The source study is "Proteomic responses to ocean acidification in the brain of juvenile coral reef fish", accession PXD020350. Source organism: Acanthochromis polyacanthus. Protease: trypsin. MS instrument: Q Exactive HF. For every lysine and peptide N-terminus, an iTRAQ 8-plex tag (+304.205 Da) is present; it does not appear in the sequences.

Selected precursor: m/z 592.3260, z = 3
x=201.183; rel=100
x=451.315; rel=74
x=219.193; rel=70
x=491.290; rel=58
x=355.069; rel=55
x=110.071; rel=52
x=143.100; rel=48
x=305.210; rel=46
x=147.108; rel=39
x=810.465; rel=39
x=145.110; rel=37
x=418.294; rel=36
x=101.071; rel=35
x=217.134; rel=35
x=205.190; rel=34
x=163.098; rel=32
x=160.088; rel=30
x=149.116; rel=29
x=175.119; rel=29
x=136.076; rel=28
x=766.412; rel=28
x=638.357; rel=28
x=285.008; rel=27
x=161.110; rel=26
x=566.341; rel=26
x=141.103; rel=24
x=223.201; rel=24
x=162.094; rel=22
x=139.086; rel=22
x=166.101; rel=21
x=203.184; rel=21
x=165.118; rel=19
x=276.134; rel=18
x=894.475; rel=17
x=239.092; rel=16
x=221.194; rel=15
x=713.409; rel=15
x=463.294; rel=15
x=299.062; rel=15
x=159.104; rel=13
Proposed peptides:
1. WFQQAPFDK 99%
PTMs: only the fixed ones | Chemical formula: C71[13C]14H123N19[15N]2O20 | Calculated monoisotopic mass: 1773.9664 Da | Bonds covered: 8 of 8 | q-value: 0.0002 | Protein match: Reelin (A0A3Q1G868) | Protein positions: 2449-2457
Annotated peaks: y1 451.315 | b1 491.290 | tag ion 305.210 | y4 810.465 | imm(Q) 101.071 | b3 766.412 | b2 638.357 | y2 566.341 | b4 894.475 | y3 713.409 | a1 463.294